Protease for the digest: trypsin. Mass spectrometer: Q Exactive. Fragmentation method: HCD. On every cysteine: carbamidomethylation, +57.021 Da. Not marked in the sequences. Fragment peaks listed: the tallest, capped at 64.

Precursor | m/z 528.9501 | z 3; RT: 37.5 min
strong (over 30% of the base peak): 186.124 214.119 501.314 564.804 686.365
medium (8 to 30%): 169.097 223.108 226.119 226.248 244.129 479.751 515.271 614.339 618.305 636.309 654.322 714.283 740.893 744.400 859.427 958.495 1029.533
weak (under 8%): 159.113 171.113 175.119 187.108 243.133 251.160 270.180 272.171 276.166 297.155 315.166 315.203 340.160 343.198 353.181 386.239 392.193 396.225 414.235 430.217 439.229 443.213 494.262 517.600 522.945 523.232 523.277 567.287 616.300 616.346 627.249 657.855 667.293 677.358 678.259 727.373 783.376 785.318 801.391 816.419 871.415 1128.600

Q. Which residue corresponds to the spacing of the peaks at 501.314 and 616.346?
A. Between the peaks lies a gap of 115.032, matching aspartate (D), for which the residue mass is 115.027.

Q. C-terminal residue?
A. It is arginine (R).

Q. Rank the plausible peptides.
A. NVGSVVAVDQDPKTR - 99%

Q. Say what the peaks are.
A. 159.113 -> internal-SV-CO, 169.097 -> internal-SV-H2O, 171.113 -> internal-VA, 175.119 -> y1, 186.124 -> a2, 187.108 -> internal-SV, 214.119 -> b2, 226.119 -> internal-VGS-H2O, 244.129 -> internal-VGS, 251.160 -> y4++, 270.180 -> internal-VVA, 276.166 -> y2, 340.160 -> b4-H2O, 343.198 -> internal-VGSV, 430.217 -> y7++, 439.229 -> b5-H2O, 479.751 -> y8++, 501.314 -> y4, 515.271 -> y9++, 522.945 -> precursor-H2O+++, 523.277 -> precursor-NH3+++, 564.804 -> y10++, 614.339 -> y11++, 616.346 -> y5, 657.855 -> y12++, 677.358 -> y13-H2O++, 686.365 -> y13++, 727.373 -> y6-NH3, 744.400 -> y6, 859.427 -> y7, 958.495 -> y8, 1029.533 -> y9, 1128.600 -> y10

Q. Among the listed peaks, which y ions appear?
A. y1, y2, y4, y5, y6, y7, y8, y9, y10, y11, y12 and y13.